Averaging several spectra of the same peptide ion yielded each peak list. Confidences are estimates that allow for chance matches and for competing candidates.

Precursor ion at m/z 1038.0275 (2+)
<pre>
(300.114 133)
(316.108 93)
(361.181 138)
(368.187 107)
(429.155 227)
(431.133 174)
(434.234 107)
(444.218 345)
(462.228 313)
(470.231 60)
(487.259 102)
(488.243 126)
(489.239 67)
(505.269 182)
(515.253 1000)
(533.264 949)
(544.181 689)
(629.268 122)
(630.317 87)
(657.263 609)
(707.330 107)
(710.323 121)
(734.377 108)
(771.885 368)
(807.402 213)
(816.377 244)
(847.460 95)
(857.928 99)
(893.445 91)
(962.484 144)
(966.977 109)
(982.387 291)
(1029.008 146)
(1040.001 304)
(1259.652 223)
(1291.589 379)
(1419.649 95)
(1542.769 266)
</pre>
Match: AAFATAPADPTVDLNMQLTK
Posterior probability: 99%
Could also be: none
Modified residues: none
Elemental formula: C91H147N23O30S
Theoretical neutral mass: 2074.0405 Da
Share of listed intensity explained: 58%
Bonds covered: 10 of 19
Annotated peaks:
361.181  b4
434.234  a5
444.218  b5-H2O
462.228  b5
505.269  a6
515.253  b6-H2O
533.264  b6
630.317  b7
734.377  y6
771.885  y14^2
807.402  y15^2
816.377  b9
847.460  y7
857.928  y16^2
893.445  y17^2
962.484  y8
966.977  y18^2
1029.008  precursor-H2O^2
1259.652  y11
1542.769  y14

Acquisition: Source organism: Zea mays. Frag. method: CID.